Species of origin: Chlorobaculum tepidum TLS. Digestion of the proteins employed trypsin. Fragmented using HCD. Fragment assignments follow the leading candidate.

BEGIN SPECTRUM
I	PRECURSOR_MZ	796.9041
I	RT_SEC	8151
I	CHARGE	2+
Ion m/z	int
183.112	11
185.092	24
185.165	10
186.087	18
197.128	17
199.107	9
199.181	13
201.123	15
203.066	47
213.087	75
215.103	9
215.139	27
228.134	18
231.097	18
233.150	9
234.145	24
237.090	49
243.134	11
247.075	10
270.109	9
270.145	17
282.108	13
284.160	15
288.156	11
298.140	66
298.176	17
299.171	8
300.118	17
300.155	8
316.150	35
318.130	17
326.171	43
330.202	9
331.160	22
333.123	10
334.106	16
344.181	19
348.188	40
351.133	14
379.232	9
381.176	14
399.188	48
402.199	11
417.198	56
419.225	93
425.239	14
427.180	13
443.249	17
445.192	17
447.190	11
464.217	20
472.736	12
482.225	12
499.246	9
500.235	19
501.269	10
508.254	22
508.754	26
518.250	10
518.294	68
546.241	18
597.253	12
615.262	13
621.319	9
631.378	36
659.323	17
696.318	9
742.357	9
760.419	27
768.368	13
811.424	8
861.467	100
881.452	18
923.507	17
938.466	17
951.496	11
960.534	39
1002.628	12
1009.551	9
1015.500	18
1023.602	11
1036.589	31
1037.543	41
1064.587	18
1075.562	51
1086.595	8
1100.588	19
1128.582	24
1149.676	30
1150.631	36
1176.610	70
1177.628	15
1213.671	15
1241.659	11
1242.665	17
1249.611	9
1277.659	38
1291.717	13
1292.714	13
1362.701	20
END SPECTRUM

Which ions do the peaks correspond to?
* 183.112 = internal-SL-H2O
* 186.087 = internal-AN
* 197.128 = internal-LT-H2O
* 201.123 = internal-SL
* 203.066 = b(2)
* 213.087 = internal-TE-H2O
* 215.103 = internal-DV
* 215.139 = internal-LT
* 231.097 = internal-TE
* 234.145 = y(2)
* 243.134 = internal-EI
* 288.156 = a(3)
* 298.140 = b(3)-H2O
* 300.118 = internal-TTD-H2O
* 316.150 = b(3)
* 318.130 = internal-TTD
* 326.171 = internal-TEI-H2O
* 331.160 = y(3)-NH3
* 344.181 = internal-TEI
* 348.188 = y(3)
* 399.188 = b(4)-H2O
* 402.199 = y(4)-NH3
* 417.198 = b(4)
* 419.225 = y(4)
* 443.249 = internal-VTEI
* 445.192 = internal-DVTE
* 500.235 = b(5)-H2O
* 501.269 = y(5)-NH3
* 518.250 = b(5)
* 518.294 = y(5)
* 615.262 = b(6)-H2O
* 631.378 = y(6)
* 760.419 = y(7)
* 861.467 = y(8)
* 960.534 = y(9)
* 1075.562 = y(10)
* 1176.610 = y(11)
* 1277.659 = y(12)

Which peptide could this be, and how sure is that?
DSLTTDVTEIVANSK [secure, 99%]
Likely co-fragmented peptide: AM(ox)RPSGTLNAIINAM(ox)/2 at m/z 796.40, with y(2) 237.090, y(3) 351.133, y(4) 464.217, b(10) 1015.500, b(11) 1128.582, b(12) 1241.659